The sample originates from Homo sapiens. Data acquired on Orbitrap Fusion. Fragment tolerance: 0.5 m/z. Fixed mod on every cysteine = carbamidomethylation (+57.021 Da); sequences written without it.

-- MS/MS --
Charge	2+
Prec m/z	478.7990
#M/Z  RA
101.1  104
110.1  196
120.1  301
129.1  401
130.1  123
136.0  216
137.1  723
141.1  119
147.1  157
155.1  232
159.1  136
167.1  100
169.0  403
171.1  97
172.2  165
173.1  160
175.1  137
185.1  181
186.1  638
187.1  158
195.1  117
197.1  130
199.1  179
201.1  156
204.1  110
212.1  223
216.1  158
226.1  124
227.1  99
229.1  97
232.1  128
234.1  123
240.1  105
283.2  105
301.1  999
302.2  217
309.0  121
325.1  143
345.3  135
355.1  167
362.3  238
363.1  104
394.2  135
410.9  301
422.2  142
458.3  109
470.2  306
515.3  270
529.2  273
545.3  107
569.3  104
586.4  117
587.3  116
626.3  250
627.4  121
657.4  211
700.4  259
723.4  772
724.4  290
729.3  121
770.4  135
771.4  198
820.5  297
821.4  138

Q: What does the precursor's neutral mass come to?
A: Take the m/z, subtract 1.00728, multiply what remains by 2, and you get 955.583 Da.

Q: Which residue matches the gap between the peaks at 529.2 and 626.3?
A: The gap amounts to 97.1; the matching residue is proline (P) at residue mass 97.1.

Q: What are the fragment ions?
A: 155.1 [y1 +K[+8.0142]]; 302.2 [y2 +F]; 529.2 [y4 +NL]; 626.3 [y5 +P]; 723.4 [y6 +P]; 362.3 [y6²⁺]; 820.5 [y7 +P]; 410.9 [y7²⁺]; 234.1 [b2 +K[+8.0142]P]; 137.1 [y1-H2O]; 216.1 [b2-H2O]; 470.2 [prec-H2O²⁺]; 120.1 [Imm-F]; 627.4 [y5+i]; 724.4 [y6+i]; 821.4 [y7+i]

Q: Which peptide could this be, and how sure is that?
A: K[+8.0142]PPPNLFK[+8.0142], probability 99%

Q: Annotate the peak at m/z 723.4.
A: That's y6 at m/z 723.4, in other words the last 6 residues (PPNLFK), charge 1+.